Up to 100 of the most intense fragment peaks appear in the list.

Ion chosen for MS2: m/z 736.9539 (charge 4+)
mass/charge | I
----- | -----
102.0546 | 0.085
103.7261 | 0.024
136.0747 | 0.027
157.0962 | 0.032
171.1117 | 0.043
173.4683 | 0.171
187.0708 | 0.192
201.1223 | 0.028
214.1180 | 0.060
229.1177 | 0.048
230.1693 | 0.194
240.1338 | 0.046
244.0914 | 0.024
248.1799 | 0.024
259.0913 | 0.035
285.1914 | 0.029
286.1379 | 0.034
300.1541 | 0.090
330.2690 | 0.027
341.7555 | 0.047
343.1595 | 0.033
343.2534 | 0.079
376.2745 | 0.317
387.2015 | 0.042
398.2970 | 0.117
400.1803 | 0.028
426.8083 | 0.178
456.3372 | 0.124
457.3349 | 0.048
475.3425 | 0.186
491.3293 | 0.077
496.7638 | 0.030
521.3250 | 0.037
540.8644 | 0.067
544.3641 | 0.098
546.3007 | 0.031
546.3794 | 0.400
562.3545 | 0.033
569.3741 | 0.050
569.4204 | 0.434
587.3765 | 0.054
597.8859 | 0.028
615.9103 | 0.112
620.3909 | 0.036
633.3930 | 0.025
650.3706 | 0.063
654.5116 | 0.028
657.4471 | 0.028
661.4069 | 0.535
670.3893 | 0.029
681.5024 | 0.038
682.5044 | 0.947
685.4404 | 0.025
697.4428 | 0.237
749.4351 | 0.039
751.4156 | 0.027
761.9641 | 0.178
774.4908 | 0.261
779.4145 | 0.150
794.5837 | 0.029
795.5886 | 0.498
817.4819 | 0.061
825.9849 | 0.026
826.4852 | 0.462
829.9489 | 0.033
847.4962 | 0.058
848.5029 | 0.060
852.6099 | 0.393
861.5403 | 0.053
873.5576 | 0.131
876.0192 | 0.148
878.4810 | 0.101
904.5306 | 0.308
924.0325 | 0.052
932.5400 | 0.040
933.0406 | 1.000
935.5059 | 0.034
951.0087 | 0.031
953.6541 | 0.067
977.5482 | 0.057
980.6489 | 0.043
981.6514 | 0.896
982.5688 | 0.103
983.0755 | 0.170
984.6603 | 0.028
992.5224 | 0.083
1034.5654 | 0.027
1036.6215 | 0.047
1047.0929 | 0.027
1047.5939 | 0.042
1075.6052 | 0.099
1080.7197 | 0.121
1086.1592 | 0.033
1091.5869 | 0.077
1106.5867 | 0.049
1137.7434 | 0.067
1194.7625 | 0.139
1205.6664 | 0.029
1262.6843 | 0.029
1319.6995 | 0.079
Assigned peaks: {"376.2745": "y1+ +K(tmt)", "475.3425": "y2+ +V", "546.3794": "y3+ +A", "661.4069": "y4+ +D", "774.4908": "y5+ +I", "873.5576": "y6+ +V", "615.9103": "y7++ +K(tmt)", "697.4428": "y8++ +Y", "761.9641": "y9++ +E", "826.4852": "y10++ +E", "876.0192": "y11++ +V", "904.5306": "y12++ +G", "933.0406": "y13++ +G", "982.5688": "y14++ +V", "1047.0929": "y15++ +E", "1075.6052": "y16++ +G", "343.2534": "b1+ +(tmt)-I", "456.3372": "b2+ +L", "569.4204": "b3+ +L", "682.5044": "b4+ +L", "795.5886": "b5+ +L", "852.6099": "b6+ +G", "981.6514": "b7+ +E", "1080.7197": "b8+ +V", "1137.7434": "b9+ +G", "1194.7625": "b10+ +G", "1036.6215": "b15++", "1086.1592": "b16++ +V", "457.3349": "y2-H2O+", "817.4819": "y10-H2O++", "924.0325": "y13-H2O++", "654.5116": "a4+", "953.6541": "a7+", "157.0962": "int. VG", "171.1117": "int. LG", "187.0708": "int. GE", "201.1223": "int. EV-CO", "214.1180": "int. VGG", "229.1177": "int. EV", "259.0913": "int. EE", "286.1379": "int. GEV", "300.1541": "int. LGE", "343.1595": "int. GEVG", "521.3250": "int. YK(tmt)", "620.3909": "int. YK(tmt)V", "650.3706": "int. EYK(tmt)", "685.4404": "int. K(tmt)VID", "749.4351": "int. EYK(tmt)V", "779.4145": "int. EEYK(tmt)", "102.0546": "imm(E)", "136.0747": "imm(Y)", "230.1693": "intact tag", "983.0755": "y14++ isotope", "1047.5939": "y15++ isotope"}
Match: (tmt)-ILLLLGEVGGVEEYK(tmt)VIDAVK(tmt) (99%)
Monoisotopic mass: 2943.7869 Da; Precursor mass error: -0.1 ppm; Matched intensity: 81%; From protein: ATP citrate synthase (CTHT_0015950, G0S246); Residues: 257-277; Organism: Chaetomium thermophilum; Neutral mass: 2943.786 Da

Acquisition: This sample is of Thermochaetoides thermophila origin. Recorded for this sample: strain: CGMCC 3.17990; material: mycelium; medium: CCM medium; time: 3 days growth; temperature: 30, 50 and 55 °C mixed in one TMT set; fraction: 14. The proteins had been digested by trypsin. Mass spectrometer Q Exactive Plus, fragmentation HCD.